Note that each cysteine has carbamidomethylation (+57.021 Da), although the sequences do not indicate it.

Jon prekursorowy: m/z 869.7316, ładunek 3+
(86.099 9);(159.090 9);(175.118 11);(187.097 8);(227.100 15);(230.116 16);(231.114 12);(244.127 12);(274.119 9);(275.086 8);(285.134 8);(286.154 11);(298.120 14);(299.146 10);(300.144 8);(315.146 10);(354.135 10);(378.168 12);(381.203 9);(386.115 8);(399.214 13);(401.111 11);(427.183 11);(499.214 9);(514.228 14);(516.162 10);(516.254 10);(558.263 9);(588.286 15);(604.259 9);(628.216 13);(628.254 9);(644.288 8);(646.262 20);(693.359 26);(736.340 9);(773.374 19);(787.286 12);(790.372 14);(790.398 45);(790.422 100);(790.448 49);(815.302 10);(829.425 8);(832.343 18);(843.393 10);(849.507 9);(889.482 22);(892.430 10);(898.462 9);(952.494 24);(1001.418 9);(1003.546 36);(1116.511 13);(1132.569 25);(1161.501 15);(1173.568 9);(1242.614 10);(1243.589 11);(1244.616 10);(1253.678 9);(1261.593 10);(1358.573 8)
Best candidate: EECNLWTEVWQENVPGSFGGIR [0.90]
Modified residues: only the fixed ones
Calculated mass: 2606.1860 Da
Precursor error: -5.0 ppm
Explained intensity: 36%
Bond coverage: 9 of 21
Protein match: Proteasome adapter and scaffold protein ECM29 (ECPAS, Q5VYK3)
Neutral mass: 2606.173 Da
Fragment matches: 790.422 = y8 | 1003.546 = y10 | 693.359 = y7 | 1132.569 = y11 | 889.482 = y9 | 646.262 = b5 | 832.343 = b6 | 1161.501 = b9 | 401.111 = b3-H2O | 1243.589 = y12-NH3 | 175.118 = y1 | 1242.614 = y12-H2O | 815.302 = b6-NH3 | 86.099 = imm. L/I | 159.090 = imm. W

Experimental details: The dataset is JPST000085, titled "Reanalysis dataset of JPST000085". Organism of origin: Homo sapiens. Recorded for this sample: strain: 585A1 induced pluripotent stem cell line; material: cells. Protein cleavage by trypsin. Tandem mass spectra were obtained on TripleTOF 5600.